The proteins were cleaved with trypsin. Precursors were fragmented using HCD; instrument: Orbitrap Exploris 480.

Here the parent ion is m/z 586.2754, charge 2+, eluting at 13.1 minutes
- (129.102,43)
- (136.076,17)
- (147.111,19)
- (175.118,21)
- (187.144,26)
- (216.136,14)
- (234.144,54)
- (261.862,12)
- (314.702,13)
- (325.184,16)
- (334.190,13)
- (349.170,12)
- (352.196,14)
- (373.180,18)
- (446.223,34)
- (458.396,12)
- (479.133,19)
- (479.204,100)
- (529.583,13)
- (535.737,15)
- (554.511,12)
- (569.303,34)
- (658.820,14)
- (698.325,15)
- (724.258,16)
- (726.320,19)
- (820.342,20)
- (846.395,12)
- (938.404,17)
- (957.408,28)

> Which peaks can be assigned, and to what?
147.111: y1, 234.144: y2, 349.170: y3, 446.223: y4, 820.342: y7, 957.408: y8, 479.204: y8(2+), 352.196: b3, 726.320: b6, 938.404: b8, 129.102: y1-18, 216.136: y2-18, 334.190: b3-18, 187.144: a2, 698.325: a6

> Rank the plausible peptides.
* TLHDC[+57.0215]VPDSK | 99%